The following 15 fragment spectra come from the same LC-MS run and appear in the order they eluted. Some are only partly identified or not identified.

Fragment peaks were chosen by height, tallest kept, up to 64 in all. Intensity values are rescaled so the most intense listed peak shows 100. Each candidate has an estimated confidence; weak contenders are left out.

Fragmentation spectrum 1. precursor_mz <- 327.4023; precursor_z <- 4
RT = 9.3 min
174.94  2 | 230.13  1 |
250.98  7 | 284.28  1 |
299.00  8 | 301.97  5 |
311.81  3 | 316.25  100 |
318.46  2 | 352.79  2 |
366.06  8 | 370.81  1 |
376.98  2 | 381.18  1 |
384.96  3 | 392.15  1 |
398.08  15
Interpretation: [Carbamidomethyl]-GPMSHGSHFHR
Estimated confidence: doubtful, 30%
Next best: GPMSH[Carbamidomethyl]GSHFHR (doubtful, 5%)
Too few site-determining ions to place the modification firmly.
Fragment ions for the first candidate: 174.94 -> y1, 299.00 -> y4²⁺, 316.25 -> y8-H2O³⁺, 366.06 -> y9³⁺

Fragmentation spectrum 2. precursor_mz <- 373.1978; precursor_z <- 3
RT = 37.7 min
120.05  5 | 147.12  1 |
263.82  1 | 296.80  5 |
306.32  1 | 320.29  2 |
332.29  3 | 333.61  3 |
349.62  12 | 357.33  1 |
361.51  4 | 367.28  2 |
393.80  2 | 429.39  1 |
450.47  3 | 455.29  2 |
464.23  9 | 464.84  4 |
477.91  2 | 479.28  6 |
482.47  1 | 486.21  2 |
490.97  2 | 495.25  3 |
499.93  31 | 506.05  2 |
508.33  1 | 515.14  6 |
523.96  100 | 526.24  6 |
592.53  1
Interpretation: AFT[Dehydrated]SHLFANK
Estimated confidence: tentative, 45%
Next best: AFTS[Dehydrated]HLFANK (tentative, 45%)
Too few site-determining ions to place the modification firmly.
Fragment ions for the first candidate: 120.05 -> Imm-F, 296.80 -> y5²⁺, 320.29 -> b6²⁺, 332.29 -> y3, 349.62 -> y9³⁺, 393.80 -> b7²⁺, 450.47 -> y8²⁺, 479.28 -> y4, 523.96 -> y9²⁺, 526.24 -> b5

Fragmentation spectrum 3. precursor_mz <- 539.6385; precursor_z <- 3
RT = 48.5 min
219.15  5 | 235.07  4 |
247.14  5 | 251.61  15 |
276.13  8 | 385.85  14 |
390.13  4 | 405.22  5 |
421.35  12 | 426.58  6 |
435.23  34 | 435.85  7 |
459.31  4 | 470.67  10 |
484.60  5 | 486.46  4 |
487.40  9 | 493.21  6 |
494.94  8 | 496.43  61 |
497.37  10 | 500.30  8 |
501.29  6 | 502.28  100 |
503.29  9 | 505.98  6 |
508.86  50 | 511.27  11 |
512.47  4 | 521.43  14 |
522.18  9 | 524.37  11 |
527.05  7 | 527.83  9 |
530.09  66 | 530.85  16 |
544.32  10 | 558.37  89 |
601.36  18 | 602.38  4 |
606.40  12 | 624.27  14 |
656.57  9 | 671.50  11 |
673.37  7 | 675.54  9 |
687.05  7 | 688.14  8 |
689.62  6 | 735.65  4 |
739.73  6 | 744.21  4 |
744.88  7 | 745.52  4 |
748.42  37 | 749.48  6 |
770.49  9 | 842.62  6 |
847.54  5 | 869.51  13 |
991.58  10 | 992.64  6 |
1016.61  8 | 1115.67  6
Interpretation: KLD[Carbamidomethyl]KEVVFVPETR
Estimated confidence: tentative, 50%
Next best: KLDK[Carbamidomethyl]EVVFVPETR (doubtful, 15%); [Carbamidomethyl]-KLDKEVVFVPETR (doubtful, 5%)
Too few site-determining ions to place the modification firmly.
Fragment ions for the first candidate: 276.13 -> y2, 385.85 -> b6²⁺, 405.22 -> y3, 435.23 -> b7²⁺, 502.28 -> y4, 503.29 -> y4 M+1, 508.86 -> b8²⁺, 524.37 -> b4-H2O, 558.37 -> b9²⁺, 601.36 -> y5, 671.50 -> b11²⁺ or b5, 744.88 -> y12²⁺, 748.42 -> y6, 749.48 -> y6 M+1, 770.49 -> b6, 847.54 -> y7, 869.51 -> b7, 1016.61 -> b8, 1115.67 -> b9

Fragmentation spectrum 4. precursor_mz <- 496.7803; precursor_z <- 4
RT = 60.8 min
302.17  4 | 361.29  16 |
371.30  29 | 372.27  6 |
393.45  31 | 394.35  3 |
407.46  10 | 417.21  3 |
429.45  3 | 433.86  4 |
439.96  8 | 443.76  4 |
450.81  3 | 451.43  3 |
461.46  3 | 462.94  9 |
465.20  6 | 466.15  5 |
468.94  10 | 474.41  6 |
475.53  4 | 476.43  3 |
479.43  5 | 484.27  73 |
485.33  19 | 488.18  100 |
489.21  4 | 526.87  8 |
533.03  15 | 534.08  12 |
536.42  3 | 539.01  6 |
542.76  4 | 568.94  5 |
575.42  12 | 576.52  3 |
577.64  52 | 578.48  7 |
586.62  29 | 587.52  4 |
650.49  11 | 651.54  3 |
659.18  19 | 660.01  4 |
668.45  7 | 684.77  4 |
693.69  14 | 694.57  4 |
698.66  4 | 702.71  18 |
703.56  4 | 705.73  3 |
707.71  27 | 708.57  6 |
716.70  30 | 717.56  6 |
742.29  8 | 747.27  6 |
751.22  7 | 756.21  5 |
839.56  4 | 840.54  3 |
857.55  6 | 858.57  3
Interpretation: RVDIPSYS[Dehydrated]VKPGQTISVR
Estimated confidence: leaning, 65%
Next best: RVDIPS[Dehydrated]YSVKPGQTISVR (doubtful, 20%)
Too few site-determining ions to place the modification firmly.
Fragment ions for the first candidate: 361.29 -> y3, 371.30 -> b3, 372.27 -> b3 M+1, 439.96 -> y12³⁺, 468.94 -> y13³⁺, 474.41 -> y4, 484.27 -> b4, 485.33 -> b4 M+1, 575.42 -> y5, 576.52 -> y5 M+1, 577.64 -> y11²⁺, 659.18 -> y12²⁺, 668.45 -> b6, 702.71 -> y13²⁺, 839.56 -> y8-H2O, 857.55 -> y8, 858.57 -> y8 M+1

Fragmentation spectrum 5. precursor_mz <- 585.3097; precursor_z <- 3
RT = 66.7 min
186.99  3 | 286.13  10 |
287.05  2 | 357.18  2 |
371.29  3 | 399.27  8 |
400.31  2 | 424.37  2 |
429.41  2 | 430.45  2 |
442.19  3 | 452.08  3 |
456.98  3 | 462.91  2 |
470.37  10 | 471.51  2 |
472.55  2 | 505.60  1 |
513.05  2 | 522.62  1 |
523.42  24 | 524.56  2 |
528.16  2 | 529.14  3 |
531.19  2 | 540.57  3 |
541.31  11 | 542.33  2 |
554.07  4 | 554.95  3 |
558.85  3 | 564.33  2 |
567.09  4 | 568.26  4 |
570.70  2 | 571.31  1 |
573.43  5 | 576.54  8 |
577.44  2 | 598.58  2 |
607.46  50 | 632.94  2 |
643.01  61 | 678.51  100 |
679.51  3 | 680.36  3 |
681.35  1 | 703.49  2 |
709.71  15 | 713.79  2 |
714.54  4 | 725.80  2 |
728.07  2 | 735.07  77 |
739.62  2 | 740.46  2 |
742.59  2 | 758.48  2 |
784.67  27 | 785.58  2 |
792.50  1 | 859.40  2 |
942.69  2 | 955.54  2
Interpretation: GQ[Deamidated]VLAAPGSITPHTEFK
Estimated confidence: fairly confident, 95%
Modified residues: deamidation on Q2
Molecular formula: C79H124N20O25
Backbone bonds with an ion: 6 of 16
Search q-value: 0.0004
Fragment ions: 186.99 -> b2, 286.13 -> b3, 399.27 -> b4, 400.31 -> b4 M+1, 470.37 -> b5, 471.51 -> b5 M+1, 523.42 -> y15³⁺ or b6-H2O, 541.31 -> b6, 542.33 -> b6 M+1, 558.85 -> y10²⁺, 607.46 -> y11²⁺, 643.01 -> y12²⁺, 678.51 -> y13²⁺, 735.07 -> y14²⁺, 784.67 -> y15²⁺

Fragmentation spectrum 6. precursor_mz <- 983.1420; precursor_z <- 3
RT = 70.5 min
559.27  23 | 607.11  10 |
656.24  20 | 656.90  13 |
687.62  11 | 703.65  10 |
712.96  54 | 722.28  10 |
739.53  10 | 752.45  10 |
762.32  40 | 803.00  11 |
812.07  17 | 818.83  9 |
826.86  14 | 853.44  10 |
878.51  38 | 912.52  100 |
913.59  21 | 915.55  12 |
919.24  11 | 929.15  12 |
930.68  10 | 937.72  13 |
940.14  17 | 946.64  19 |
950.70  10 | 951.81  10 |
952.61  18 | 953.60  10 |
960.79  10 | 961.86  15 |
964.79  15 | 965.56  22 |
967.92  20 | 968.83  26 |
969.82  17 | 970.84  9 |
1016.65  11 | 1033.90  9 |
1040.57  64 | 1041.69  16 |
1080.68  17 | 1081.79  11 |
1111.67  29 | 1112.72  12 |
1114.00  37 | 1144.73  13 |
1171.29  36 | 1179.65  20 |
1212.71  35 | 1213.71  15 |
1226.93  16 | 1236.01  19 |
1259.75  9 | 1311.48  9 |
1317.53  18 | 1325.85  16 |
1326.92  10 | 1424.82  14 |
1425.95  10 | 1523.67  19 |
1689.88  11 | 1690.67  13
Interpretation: [Carbamidomethyl]-AGEYEDC[Carbamidomethyl]KDADLVVITAGAPQKPGETR
Estimated confidence: tentative, 55%
Next best: AGE[Carbamidomethyl]YEDC[Carbamidomethyl]KDADLVVITAGAPQKPGETR (doubtful, 10%)
Too few site-determining ions to place the modification firmly.
Fragment ions for the first candidate: 559.27 -> y5, 656.24 -> b11²⁺, 712.96 -> y14²⁺ or b12²⁺, 722.28 -> b6, 762.32 -> b13²⁺ or y15²⁺, 803.00 -> b14-H2O²⁺, 812.07 -> b14²⁺, 878.51 -> y24³⁺, 912.52 -> y8, 913.59 -> y8 M+1, 919.24 -> b16²⁺, 965.56 -> y9-H2O, 1033.90 -> y20²⁺, 1040.57 -> y10, 1041.69 -> y10 M+1, 1111.67 -> y11, 1112.72 -> y11 M+1, 1114.00 -> y21²⁺, 1171.29 -> y22²⁺, 1212.71 -> y12, 1213.71 -> y12 M+1, 1311.48 -> b11, 1325.85 -> y13, 1326.92 -> y13 M+1, 1424.82 -> y14, 1425.95 -> y14 M+1, 1523.67 -> b13

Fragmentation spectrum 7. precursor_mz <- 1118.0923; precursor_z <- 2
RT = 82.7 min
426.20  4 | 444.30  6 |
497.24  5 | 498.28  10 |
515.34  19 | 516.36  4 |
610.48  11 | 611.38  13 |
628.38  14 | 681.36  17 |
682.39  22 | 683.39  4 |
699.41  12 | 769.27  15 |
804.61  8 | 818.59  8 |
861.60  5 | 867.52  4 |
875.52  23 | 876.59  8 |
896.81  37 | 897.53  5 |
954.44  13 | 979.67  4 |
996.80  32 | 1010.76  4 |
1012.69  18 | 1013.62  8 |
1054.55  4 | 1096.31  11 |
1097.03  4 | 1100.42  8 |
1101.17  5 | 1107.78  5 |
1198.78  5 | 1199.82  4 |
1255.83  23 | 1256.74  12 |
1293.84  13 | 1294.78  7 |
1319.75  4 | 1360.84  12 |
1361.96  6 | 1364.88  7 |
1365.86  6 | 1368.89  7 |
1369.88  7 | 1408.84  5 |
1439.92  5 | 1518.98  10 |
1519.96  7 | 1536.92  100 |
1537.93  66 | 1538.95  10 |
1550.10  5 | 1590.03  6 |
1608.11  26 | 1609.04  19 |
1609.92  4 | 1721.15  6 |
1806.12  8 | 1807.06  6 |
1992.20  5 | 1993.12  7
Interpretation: [Carbamidomethyl]-TGIDALAPALGSVHGPYKGEPK
Estimated confidence: tentative, 50%
Fragment ions: 426.20 -> b4-H2O, 444.30 -> b4, 497.24 -> b5-H2O, 498.28 -> b5-NH3, 515.34 -> b5, 516.36 -> b5 M+1, 610.48 -> b6-H2O, 611.38 -> b6-NH3, 628.38 -> b6, 681.36 -> b7-H2O, 682.39 -> b7-NH3, 683.39 -> b7-NH3 M+1, 699.41 -> b7, 769.27 -> y15²⁺, 804.61 -> y16²⁺, 818.59 -> y7, 867.52 -> b9, 875.52 -> y8, 876.59 -> y8 M+1, 896.81 -> y18²⁺, 954.44 -> y19²⁺, 996.80 -> b20²⁺, 1010.76 -> y20²⁺, 1012.69 -> y9, 1013.62 -> y9 M+1, 1198.78 -> y11, 1199.82 -> y11 M+1, 1255.83 -> y12, 1256.74 -> y12 M+1, 1360.84 -> b14, 1361.96 -> b14 M+1, 1368.89 -> y13, 1369.88 -> y13 M+1, 1439.92 -> y14, 1518.98 -> y15-H2O, 1536.92 -> y15, 1537.93 -> y15 M+1, 1590.03 -> y16-H2O, 1608.11 -> y16, 1609.04 -> y16 M+1, 1721.15 -> y17, 1806.12 -> b18, 1807.06 -> b18 M+1, 1992.20 -> b20, 1993.12 -> b20 M+1

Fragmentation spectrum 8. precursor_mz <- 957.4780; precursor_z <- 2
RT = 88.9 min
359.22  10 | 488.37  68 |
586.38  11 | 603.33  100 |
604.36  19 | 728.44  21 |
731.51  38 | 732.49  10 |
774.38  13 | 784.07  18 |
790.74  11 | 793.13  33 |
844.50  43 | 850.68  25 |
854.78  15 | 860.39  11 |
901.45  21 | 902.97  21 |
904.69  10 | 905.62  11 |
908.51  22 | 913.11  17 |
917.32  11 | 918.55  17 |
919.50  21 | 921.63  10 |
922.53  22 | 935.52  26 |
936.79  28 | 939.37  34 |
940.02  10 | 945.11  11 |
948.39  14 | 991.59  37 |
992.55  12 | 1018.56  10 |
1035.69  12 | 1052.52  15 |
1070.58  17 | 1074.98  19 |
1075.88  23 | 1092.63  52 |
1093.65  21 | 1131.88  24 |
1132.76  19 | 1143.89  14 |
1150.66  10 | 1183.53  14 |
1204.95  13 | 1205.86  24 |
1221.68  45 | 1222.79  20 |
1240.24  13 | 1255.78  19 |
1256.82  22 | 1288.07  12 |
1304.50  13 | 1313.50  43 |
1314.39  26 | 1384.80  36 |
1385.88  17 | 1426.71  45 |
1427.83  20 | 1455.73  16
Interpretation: ITDEAYETFLKN[Deamidated]EIAR
Estimated confidence: confident, 99%
Modified residues: deamidation on N12
Molecular formula: C85H132N20O30
Backbone bonds with an ion: 12 of 15
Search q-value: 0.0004
Fragment ions: 359.22 -> y3, 488.37 -> y4, 603.33 -> y5, 604.36 -> y5 M+1, 728.44 -> y12²⁺, 731.51 -> y6, 732.49 -> y6 M+1, 793.13 -> y13²⁺, 844.50 -> y7, 850.68 -> y14²⁺, 948.39 -> precursor-H2O²⁺, 991.59 -> y8, 992.55 -> y8 M+1, 1052.52 -> b9-H2O, 1070.58 -> b9, 1092.63 -> y9, 1093.65 -> y9 M+1, 1183.53 -> b10, 1221.68 -> y10, 1222.79 -> y10 M+1, 1384.80 -> y11, 1385.88 -> y11 M+1, 1426.71 -> b12, 1427.83 -> b12 M+1, 1455.73 -> y12

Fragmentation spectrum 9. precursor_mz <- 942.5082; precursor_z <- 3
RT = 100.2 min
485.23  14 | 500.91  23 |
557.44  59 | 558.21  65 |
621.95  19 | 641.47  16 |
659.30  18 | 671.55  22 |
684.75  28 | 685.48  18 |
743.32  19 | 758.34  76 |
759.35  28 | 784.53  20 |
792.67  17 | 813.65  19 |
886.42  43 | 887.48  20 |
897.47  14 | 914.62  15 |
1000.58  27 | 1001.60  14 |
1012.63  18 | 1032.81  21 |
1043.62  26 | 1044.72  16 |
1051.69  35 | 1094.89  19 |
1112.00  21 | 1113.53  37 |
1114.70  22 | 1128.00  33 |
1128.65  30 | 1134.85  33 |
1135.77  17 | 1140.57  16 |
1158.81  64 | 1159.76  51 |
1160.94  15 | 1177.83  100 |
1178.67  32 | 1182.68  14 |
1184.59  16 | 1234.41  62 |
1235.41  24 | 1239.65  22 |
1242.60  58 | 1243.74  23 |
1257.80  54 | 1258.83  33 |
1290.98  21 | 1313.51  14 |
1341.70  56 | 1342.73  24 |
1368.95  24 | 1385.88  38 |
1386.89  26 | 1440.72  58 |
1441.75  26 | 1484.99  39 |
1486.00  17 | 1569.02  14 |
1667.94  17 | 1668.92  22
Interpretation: M[Oxidation]GGNT[Dehydrated]VTVQNLEVVQVDTENKVILVK
Estimated confidence: leaning, 70%
Next best: M[Oxidation]GGNTVT[Dehydrated]VQNLEVVQVDTENKVILVK (doubtful, 10%)
Too few site-determining ions to place the modification firmly.
Fragment ions for the first candidate: 500.91 -> b10²⁺, 557.44 -> b11²⁺, 558.21 -> b6, 621.95 -> b12²⁺, 659.30 -> b7, 671.55 -> b13²⁺, 743.32 -> y13²⁺, 758.34 -> b8, 759.35 -> b8 M+1, 792.67 -> y14²⁺, 813.65 -> y7, 886.42 -> b9, 887.48 -> b9 M+1, 1000.58 -> b10, 1001.60 -> b10 M+1, 1043.62 -> y9, 1044.72 -> y9 M+1, 1113.53 -> b11, 1114.70 -> b11 M+1, 1128.00 -> b21²⁺, 1134.85 -> y20²⁺, 1158.81 -> y10, 1159.76 -> y10 M+1, 1177.83 -> b22²⁺, 1184.59 -> y21²⁺, 1234.41 -> b23²⁺, 1242.60 -> b12, 1243.74 -> b12 M+1, 1257.80 -> y11, 1258.83 -> y11 M+1, 1290.98 -> b24²⁺, 1341.70 -> b13, 1342.73 -> b13 M+1, 1385.88 -> y12, 1386.89 -> y12 M+1, 1440.72 -> b14, 1441.75 -> b14 M+1, 1484.99 -> y13, 1486.00 -> y13 M+1, 1667.94 -> b16, 1668.92 -> b16 M+1

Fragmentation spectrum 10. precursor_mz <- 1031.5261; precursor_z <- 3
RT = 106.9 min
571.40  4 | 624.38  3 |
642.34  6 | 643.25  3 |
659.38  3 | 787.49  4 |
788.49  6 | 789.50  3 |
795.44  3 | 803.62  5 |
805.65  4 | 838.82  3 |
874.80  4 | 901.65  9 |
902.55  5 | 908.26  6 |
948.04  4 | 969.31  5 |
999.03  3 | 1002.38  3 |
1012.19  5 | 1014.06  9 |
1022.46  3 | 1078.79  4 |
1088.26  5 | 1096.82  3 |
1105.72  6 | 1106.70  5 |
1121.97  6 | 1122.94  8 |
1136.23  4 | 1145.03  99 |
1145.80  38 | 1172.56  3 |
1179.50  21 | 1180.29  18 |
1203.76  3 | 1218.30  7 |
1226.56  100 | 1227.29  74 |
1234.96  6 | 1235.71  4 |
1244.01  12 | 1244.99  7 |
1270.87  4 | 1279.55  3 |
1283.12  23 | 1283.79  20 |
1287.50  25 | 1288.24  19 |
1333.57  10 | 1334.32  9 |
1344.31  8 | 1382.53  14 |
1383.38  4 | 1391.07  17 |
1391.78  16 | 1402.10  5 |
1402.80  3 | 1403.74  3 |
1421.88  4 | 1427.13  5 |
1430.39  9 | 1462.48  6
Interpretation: VAAADTIYPFTQAENVW[Dioxidation]LPNKNDIIEK
Estimated confidence: doubtful, 35%
Fragment ions: 624.38 -> b7-H2O, 642.34 -> b7, 643.25 -> b7 M+1, 787.49 -> b8-H2O, 1012.19 -> b18²⁺, 1145.03 -> y19²⁺, 1226.56 -> y20²⁺, 1283.12 -> y21²⁺, 1287.50 -> b23-H2O²⁺ or b23-NH3²⁺, 1333.57 -> y22²⁺, 1391.07 -> y23²⁺

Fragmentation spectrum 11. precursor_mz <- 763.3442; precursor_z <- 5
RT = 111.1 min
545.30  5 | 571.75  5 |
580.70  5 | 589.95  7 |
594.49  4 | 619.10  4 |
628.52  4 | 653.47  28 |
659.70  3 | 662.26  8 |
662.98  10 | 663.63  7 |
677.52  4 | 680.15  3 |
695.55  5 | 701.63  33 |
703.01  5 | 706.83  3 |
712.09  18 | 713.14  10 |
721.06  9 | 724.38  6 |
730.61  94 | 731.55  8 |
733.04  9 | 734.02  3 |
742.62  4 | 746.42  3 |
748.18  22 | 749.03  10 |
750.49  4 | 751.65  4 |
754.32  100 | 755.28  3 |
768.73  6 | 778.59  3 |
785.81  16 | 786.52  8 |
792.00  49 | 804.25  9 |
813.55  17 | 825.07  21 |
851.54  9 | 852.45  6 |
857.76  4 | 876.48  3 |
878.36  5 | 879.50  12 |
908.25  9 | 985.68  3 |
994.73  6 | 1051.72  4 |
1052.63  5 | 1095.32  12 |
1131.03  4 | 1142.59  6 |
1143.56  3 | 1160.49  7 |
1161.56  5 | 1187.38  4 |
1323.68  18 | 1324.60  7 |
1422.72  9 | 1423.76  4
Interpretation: EGYNVVDHYTYVLASDGDLM[Oxidation]EGISHEAASFAGHNK
Estimated confidence: doubtful, 30%
Fragment ions: 545.30 -> b5-H2O, 662.26 -> b6, 701.63 -> y20³⁺, 721.06 -> b12²⁺, 730.61 -> y21³⁺, 754.32 -> y22³⁺, 792.00 -> y23³⁺, 825.07 -> y24³⁺, 851.54 -> y16²⁺, 879.50 -> y25³⁺, 908.25 -> y17²⁺, 1095.32 -> y21²⁺, 1160.49 -> b10-H2O, 1422.72 -> b12-H2O, 1423.76 -> b12-H2O M+1

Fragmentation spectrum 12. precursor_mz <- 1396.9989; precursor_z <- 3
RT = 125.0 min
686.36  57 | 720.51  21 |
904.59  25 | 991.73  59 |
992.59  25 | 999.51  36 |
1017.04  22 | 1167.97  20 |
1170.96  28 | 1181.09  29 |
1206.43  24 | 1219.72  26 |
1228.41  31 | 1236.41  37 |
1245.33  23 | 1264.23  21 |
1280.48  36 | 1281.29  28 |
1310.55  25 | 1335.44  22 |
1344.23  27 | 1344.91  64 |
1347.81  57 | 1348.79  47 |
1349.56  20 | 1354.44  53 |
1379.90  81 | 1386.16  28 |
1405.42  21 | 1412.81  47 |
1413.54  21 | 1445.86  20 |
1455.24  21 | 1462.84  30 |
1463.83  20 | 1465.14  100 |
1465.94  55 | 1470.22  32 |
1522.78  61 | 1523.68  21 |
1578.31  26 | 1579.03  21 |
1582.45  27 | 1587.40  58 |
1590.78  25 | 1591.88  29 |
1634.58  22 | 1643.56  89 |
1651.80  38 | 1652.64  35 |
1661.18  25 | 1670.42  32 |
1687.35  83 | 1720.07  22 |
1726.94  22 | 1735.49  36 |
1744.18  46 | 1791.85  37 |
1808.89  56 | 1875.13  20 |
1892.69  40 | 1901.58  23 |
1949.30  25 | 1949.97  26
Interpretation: QMQGEEIAEEDLQKAQEQAQAIEKDEN[Deamidated]ISALMNAEQK
Estimated confidence: tentative, 45%
Next best: QMQGEEIAEEDLQKAQEQAQ[Deamidated]AIEKDENISALMNAEQK (doubtful, 20%); QMQGEEIAEEDLQKAQEQ[Deamidated]AQAIEKDENISALMNAEQK (doubtful, 5%)
Too few site-determining ions to place the modification firmly.
Fragment ions for the first candidate: 720.51 -> y6, 904.59 -> y8, 991.73 -> y9, 992.59 -> y9 M+1, 1017.04 -> y18²⁺, 1181.09 -> y21²⁺, 1219.72 -> y11, 1245.33 -> y22²⁺, 1280.48 -> y23²⁺, 1344.91 -> y24²⁺, 1354.44 -> y36³⁺, 1465.14 -> y26²⁺, 1522.78 -> y27²⁺, 1578.31 -> y28-H2O²⁺, 1587.40 -> y28²⁺, 1590.78 -> b28-H2O²⁺, 1591.88 -> y14, 1643.56 -> b29²⁺, 1651.80 -> y29²⁺, 1687.35 -> y30²⁺, 1735.49 -> b31²⁺, 1744.18 -> y31²⁺, 1791.85 -> b32-H2O²⁺, 1901.58 -> y34²⁺

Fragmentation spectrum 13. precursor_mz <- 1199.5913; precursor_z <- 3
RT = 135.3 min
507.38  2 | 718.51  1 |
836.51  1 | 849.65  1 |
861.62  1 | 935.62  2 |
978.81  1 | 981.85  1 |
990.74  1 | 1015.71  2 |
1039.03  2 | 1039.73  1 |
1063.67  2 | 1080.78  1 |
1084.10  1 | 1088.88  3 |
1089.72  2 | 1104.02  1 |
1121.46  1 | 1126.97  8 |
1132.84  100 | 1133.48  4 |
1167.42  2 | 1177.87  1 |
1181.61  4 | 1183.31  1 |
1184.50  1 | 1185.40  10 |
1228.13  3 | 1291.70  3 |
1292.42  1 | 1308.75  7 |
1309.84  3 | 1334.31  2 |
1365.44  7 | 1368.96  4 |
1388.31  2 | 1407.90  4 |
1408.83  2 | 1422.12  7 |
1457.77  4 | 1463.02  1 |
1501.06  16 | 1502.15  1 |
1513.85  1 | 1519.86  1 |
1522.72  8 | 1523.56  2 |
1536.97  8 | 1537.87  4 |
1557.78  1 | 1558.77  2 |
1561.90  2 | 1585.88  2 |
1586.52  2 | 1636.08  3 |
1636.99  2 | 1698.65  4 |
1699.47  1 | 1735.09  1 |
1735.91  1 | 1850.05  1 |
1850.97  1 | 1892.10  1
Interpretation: SIPQGISALFQYDVDATLEENKAQMADSVN[Deamidated]NVK
Estimated confidence: tentative, 45%
Next best: SIPQGISALFQYDVDATLEENKAQMADSVNN[Deamidated]VK (tentative, 40%)
Too few site-determining ions to place the modification firmly.
Fragment ions for the first candidate: 1088.88 -> y20²⁺, 1126.97 -> y31-H2O³⁺, 1132.84 -> y31³⁺, 1228.13 -> y22²⁺, 1365.44 -> y24²⁺, 1422.12 -> y25²⁺, 1457.77 -> y26²⁺, 1501.06 -> y27²⁺, 1586.52 -> y29²⁺, 1698.65 -> y31²⁺

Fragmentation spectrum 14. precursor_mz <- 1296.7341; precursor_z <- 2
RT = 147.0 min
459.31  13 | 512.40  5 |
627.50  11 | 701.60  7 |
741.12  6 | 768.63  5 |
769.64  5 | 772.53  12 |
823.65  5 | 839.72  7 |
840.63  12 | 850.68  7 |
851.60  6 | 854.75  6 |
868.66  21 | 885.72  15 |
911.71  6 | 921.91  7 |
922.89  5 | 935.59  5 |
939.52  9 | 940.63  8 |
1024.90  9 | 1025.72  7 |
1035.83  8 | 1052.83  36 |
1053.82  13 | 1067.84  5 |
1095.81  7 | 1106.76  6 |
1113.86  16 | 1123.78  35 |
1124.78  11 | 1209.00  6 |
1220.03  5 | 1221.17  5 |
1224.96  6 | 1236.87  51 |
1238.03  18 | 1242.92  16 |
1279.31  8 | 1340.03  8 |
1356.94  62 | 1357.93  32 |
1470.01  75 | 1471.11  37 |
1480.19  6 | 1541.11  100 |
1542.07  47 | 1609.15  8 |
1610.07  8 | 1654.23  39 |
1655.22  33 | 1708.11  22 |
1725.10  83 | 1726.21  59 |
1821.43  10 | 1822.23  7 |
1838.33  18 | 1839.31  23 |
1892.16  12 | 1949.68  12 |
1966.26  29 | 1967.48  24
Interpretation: [Carbamidomethyl]-KVVQDQIALAINEEVLALEAAGIK
Estimated confidence: tentative, 60%
Next best: K[Carbamidomethyl]VVQDQIALAINEEVLALEAAGIK (doubtful, 10%)
Too few site-determining ions to place the modification firmly.
Fragment ions for the first candidate: 459.31 -> y5, 512.40 -> b4, 627.50 -> b5, 701.60 -> y7, 772.53 -> y8, 840.63 -> a7, 850.68 -> b7-H2O, 868.66 -> b7, 885.72 -> y9, 911.71 -> a8, 939.52 -> b8, 1024.90 -> a9, 1035.83 -> b9-NH3, 1052.83 -> b9, 1053.82 -> b9 M+1, 1067.84 -> b19²⁺, 1106.76 -> b10-NH3, 1113.86 -> y11, 1123.78 -> b10, 1124.78 -> b10 M+1, 1209.00 -> a11, 1220.03 -> b11-NH3, 1221.17 -> b11-NH3 M+1, 1224.96 -> y12-H2O, 1236.87 -> b11, 1238.03 -> b11 M+1, 1242.92 -> y12, 1356.94 -> y13, 1357.93 -> y13 M+1, 1470.01 -> y14, 1471.11 -> y14 M+1, 1480.19 -> b13, 1541.11 -> y15, 1542.07 -> y15 M+1, 1609.15 -> b14, 1610.07 -> b14 M+1, 1654.23 -> y16, 1655.22 -> y16 M+1, 1708.11 -> b15, 1725.10 -> y17, 1726.21 -> y17 M+1, 1838.33 -> y18, 1839.31 -> y18 M+1, 1892.16 -> b17, 1966.26 -> y19

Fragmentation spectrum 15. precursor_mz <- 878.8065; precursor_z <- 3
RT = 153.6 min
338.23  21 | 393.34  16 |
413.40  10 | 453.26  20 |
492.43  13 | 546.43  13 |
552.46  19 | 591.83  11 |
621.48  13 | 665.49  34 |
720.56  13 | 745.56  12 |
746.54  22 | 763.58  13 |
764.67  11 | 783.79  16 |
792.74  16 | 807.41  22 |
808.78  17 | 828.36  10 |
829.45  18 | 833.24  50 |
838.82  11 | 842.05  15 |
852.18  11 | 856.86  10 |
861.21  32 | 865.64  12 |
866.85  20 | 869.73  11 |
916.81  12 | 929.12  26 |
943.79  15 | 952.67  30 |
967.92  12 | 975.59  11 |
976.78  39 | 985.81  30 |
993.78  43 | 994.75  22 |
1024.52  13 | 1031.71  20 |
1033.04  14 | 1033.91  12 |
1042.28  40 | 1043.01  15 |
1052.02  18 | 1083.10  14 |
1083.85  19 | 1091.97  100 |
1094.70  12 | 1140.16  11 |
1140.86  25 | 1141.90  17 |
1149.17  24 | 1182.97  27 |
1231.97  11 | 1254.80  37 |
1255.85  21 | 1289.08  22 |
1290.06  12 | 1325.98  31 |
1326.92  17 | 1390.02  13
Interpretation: [Carbamidomethyl]-KQLVDEIAEVLSNSVSTVIVDYR
Estimated confidence: tentative, 40%
Next best: K[Carbamidomethyl]QLVDEIAEVLSNSVSTVIVDYR (doubtful, 10%); KQLVDEIAE[Carbamidomethyl]VLSNSVSTVIVDYR (doubtful, 10%); KQLVD[Carbamidomethyl]EIAEVLSNSVSTVIVDYR (doubtful, 5%)
Too few site-determining ions to place the modification firmly.
Fragment ions for the first candidate: 338.23 -> y2, 453.26 -> y3, 552.46 -> y4, 665.49 -> y5, 746.54 -> y6-H2O, 792.74 -> b14²⁺, 833.24 -> b15-H2O²⁺, 842.05 -> b15²⁺, 865.64 -> y7, 952.67 -> y8, 976.78 -> b18-H2O²⁺, 985.81 -> b18²⁺, 1042.28 -> b19²⁺, 1091.97 -> b20²⁺, 1149.17 -> b21²⁺

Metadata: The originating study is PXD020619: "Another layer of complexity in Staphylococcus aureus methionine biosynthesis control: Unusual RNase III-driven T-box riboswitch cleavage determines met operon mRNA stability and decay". The sample was taken from Staphylococcus aureus subsp. aureus str. Newman. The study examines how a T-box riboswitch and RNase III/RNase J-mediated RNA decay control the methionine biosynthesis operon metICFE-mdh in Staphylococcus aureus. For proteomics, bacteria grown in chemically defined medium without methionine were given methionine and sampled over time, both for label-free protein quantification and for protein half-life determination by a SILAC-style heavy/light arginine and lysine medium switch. Conditions of this sample: strain: Newman; material: cells; medium: chemically defined medium without methionine; treatment: methionine addition after methionine deprivation; dose: 10 mM methionine; time: 60 min after methionine addition; method: Orbitrap Elite, label-free. Enzyme used for proteolysis: trypsin. Fragmentation was carried out by CID. Fragment tolerance: 0.5 m/z.